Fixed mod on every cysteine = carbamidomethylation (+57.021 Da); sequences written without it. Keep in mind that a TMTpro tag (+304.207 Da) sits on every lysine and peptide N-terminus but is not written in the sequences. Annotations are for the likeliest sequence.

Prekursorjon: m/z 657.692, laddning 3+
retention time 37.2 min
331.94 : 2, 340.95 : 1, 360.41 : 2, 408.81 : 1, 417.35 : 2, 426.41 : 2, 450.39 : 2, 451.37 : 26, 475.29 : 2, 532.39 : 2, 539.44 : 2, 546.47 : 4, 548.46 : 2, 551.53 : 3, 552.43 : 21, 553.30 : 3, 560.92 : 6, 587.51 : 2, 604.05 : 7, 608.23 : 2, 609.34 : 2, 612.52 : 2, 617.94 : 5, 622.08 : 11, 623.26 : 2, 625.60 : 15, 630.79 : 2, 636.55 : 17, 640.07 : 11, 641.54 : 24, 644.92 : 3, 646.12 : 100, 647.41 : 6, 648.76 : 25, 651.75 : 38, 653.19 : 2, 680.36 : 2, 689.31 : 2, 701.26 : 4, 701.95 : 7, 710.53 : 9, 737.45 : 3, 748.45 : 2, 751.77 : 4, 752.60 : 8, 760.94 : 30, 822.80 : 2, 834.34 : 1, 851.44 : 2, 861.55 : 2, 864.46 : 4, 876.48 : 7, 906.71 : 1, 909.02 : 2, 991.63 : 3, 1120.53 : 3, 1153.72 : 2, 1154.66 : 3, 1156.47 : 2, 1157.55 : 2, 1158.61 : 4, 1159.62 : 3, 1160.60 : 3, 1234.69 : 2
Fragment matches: 426.41 -> y5++, 451.37 -> y1, 546.47 -> b3, 548.46 -> y7++, 552.43 -> y2, 553.30 -> y2 isotope, 560.92 -> b8++, 617.94 -> b9++, 646.12 -> b10++, 647.41 -> b4, 651.75 -> prec-H2O+++, 710.53 -> b11++, 737.45 -> y4, 748.45 -> b5, 760.94 -> b12++, 876.48 -> b6, 991.63 -> b7, 1120.53 -> b8, 1234.69 -> b9
First choice: GALTTQDENGQTK (99%)
Modified residues: only the fixed ones | Formula: C70[13C]14H141N19[15N]4O30 | Matched intensity: 57% | Backbone bonds with an ion: 10 of 12 | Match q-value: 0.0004 | Precursor neutral mass: 1970.054 Da | Residues whose order the peaks leave open: G1-L3

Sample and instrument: Origin (species): Homo sapiens. Conditions of this sample: material: cultured cells; health: pancreatic ductal adenocarcinoma (KRAS mutant); extract: total peptides (global proteome); multiplexed conditions: SCH772984 1 uM vs vehicle (DMSO), 1 h and 24 h; fraction: 16. Enzyme used for proteolysis: trypsin. Acquisition: CID on Orbitrap Fusion Lumos. Fragment m/z values are accurate only to about 0.5.